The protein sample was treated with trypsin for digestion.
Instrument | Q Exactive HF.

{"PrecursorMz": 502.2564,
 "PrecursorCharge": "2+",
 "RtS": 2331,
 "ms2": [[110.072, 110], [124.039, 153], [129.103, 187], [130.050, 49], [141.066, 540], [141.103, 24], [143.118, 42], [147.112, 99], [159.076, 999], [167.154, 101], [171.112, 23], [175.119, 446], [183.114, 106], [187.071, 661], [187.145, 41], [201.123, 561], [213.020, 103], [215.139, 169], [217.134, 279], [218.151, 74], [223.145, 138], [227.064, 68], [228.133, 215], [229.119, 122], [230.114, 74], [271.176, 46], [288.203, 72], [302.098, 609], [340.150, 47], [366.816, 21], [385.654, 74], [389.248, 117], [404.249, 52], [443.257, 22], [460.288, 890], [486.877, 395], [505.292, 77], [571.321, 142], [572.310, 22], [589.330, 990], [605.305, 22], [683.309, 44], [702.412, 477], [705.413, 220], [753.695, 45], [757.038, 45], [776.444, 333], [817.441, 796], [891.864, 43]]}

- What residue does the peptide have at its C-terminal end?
  Arginine (R).

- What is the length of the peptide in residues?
  It contains 9 residues.

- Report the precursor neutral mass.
  1002.498 Da, which is the difference m/z − 1.00728 multiplied by 2.

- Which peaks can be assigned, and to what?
  175.119,y1 +R
288.203,y2 +I
389.248,y3 +T
460.288,y4 +A
589.330,y5 +E
702.412,y6 +L
817.441,y7 +D
187.071,b2 +GE
302.098,b3 +D
271.176,y2-17
443.257,y4-17
571.321,y5-18
159.076,a2
187.145,internal-TI-28
201.123,internal-DL-28
215.139,internal-TI
229.119,internal-DL

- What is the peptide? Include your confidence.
  GEDLEATIR (99%)

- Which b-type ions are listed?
  b2 and b3.

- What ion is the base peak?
  The m/z 159.076 peak is a2, meaning the first 2 residues (GE), charge 1+, minus CO.

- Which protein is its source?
  PFL-like enzyme TdcE (tdcE, P42632, Escherichia coli), residues 215 to 223.